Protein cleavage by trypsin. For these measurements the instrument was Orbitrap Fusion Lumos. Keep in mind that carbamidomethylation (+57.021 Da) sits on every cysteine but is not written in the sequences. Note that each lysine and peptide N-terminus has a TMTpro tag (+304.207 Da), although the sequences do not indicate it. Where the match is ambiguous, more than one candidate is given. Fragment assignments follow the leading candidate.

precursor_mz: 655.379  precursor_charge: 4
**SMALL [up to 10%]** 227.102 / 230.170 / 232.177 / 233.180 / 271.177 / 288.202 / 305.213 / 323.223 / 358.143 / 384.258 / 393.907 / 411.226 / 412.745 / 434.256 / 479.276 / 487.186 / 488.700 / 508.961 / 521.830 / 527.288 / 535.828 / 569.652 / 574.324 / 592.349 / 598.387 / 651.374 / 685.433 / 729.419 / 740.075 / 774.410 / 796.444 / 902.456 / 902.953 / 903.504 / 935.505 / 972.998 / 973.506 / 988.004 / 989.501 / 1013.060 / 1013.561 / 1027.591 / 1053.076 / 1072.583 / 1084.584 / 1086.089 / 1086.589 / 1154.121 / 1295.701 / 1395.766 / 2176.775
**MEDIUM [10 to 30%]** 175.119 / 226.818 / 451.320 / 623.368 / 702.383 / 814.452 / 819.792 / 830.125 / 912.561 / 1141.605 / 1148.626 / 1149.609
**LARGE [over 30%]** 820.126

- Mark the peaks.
  y1 +R = 175.119, y2 +I = 288.202, y6 = 685.433, y8 +QV = 912.561, y9 +D = 1027.591, y10(2+) +R = 592.349, b1 +E = 434.256, b4(2+) +KGF = 535.828, b7(3+) +HVE = 479.276, b9(3+) +RD = 569.652, b13(2+) = 1053.076, b13(3+) = 702.383, b14(3+) +I = 740.075, y2-NH3 = 271.177, y3-NH3 = 384.258, y11-NH3 = 1295.701, whole tag = 305.213

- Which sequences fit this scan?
  EKGFHVERDQVGNILIR [high, 99%]

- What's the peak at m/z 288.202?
  What appears at m/z 288.202 is y2, namely the last 2 residues (IR), charge 1+.

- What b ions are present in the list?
  b1, b4, b7, b9, b13 and b14.